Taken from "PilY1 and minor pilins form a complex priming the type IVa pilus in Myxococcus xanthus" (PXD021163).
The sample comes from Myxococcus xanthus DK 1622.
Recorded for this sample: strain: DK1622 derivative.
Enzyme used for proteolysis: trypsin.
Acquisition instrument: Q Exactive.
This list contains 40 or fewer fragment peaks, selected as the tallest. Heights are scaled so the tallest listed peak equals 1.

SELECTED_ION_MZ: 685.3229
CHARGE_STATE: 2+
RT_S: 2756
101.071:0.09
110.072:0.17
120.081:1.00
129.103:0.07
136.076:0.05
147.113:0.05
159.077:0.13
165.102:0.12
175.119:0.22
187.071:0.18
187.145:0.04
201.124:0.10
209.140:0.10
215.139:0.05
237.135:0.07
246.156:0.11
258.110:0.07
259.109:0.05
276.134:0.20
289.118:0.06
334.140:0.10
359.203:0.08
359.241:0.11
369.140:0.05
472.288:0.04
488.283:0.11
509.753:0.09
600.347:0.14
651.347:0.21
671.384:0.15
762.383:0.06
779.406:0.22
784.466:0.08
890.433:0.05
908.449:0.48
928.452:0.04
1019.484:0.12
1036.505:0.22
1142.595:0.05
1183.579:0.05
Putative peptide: DAFQEQYELAR (prob. 99%)
Modified residues: none | Formula: C60H88N16O21 | Calculated mass: 1368.6310 Da | Precursor error: +0.2 ppm | Share of listed intensity explained: 72% | Backbone bonds with an ion: 9 of 10 | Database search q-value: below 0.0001 | From protein: Na+/H+ antiporter (MXAN_5112, Q1D257) | Residues: 401-411 | Residues the ladder does not order: D1-A2
Peak assignments:
101.07  Q immonium
120.08  F immonium
136.08  Y immonium
159.08  a2
175.12  y1
187.07  b2
246.16  y2
258.11  int(QE)
276.13  int(FQ)
334.14  b3
359.24  y3
488.28  y4
509.75  y8-H2O++
651.35  y5
762.38  y6-NH3
779.41  y6
890.43  y7-H2O
908.45  y7
1019.48  y8-NH3
1036.51  y8
1183.58  y9
Likely interfering peptide: EVNDELAGALPSR [z=2] - y3 359.20, y4 472.29, y6 600.35, y7 671.38, y8 784.47